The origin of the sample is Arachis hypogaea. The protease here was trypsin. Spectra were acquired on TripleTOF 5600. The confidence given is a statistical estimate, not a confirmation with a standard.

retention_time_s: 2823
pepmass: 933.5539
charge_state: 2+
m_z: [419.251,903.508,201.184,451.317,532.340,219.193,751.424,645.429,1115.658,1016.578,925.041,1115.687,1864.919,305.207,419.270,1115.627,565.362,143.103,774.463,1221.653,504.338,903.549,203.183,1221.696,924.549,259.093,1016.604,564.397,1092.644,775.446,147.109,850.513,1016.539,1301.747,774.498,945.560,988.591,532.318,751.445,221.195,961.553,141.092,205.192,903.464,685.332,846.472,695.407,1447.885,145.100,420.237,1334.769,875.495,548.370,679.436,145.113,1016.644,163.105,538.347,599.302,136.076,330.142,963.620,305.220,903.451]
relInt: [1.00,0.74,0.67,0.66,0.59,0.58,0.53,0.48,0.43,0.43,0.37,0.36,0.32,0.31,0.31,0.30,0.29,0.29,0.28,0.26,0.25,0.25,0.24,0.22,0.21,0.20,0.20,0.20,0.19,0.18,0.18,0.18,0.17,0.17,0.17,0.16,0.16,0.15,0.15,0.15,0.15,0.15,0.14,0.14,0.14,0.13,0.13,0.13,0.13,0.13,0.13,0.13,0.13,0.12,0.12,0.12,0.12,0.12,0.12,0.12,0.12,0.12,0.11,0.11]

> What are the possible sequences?
[+304.2054]-NILEEIVWNK[+304.2054]
Confidence: 0.99
Also possible: n/a

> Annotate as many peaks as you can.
[(259.09, "internal-EE"), (419.25, "b1"), (451.32, "y1"), (504.34, "a2"), (532.34, "b2"), (565.36, "y2"), (645.43, "b3"), (751.45, "y3"), (774.46, "b4"), (850.51, "y4"), (903.51, "b5"), (924.55, "precursor-H2O++"), (925.04, "precursor-NH3++"), (1016.60, "b6"), (1092.64, "y6"), (1115.66, "b7"), (1221.70, "y7"), (1301.75, "b8"), (1334.77, "y8")]